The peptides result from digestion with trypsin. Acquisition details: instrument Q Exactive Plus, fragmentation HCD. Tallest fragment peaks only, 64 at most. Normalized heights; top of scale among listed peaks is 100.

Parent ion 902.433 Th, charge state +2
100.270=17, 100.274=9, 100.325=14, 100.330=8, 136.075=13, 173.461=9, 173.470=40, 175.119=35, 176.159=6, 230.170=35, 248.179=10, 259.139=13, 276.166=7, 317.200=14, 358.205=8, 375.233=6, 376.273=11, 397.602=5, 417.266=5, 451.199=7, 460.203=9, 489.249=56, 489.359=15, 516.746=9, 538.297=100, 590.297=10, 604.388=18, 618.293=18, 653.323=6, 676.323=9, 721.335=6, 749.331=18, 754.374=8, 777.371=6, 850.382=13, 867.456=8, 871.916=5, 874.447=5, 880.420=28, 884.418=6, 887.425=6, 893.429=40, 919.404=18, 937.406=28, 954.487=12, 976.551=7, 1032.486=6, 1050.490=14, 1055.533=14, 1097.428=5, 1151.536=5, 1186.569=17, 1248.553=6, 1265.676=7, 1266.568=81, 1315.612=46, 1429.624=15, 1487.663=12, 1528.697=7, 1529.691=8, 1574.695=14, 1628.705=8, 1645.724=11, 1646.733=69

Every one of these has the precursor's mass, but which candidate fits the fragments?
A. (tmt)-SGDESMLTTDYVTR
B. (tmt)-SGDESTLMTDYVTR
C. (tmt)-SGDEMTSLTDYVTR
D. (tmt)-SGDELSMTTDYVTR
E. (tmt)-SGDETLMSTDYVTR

Answer: C

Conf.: very strong
Assignments: 175.12 is y(1); 276.17 is y(2); 375.23 is y(3); 538.30 is y(4); 653.32 is y(5); 754.37 is y(6); 867.46 is y(7); 954.49 is y(8); 1055.53 is y(9); 1186.57 is y(10); 1315.61 is y(11); 1487.66 is y(13); 317.20 is b(1); 489.25 is b(3); 618.29 is b(4); 749.33 is b(5); 850.38 is b(6); 937.41 is b(7); 1050.49 is b(8); 1151.54 is b(9); 1266.57 is b(10); 1429.62 is b(11); 1528.70 is b(12); 259.14 is y(2)-NH3; 358.21 is y(3)-NH3; 919.40 is b(7)-H2O; 1032.49 is b(8)-H2O; 1248.55 is b(10)-H2O; 590.30 is a(4); 721.34 is a(5); 893.43 is parent-H2O^2; 136.08 is imm Y; 230.17 is whole tag; 1529.69 is b(12)+i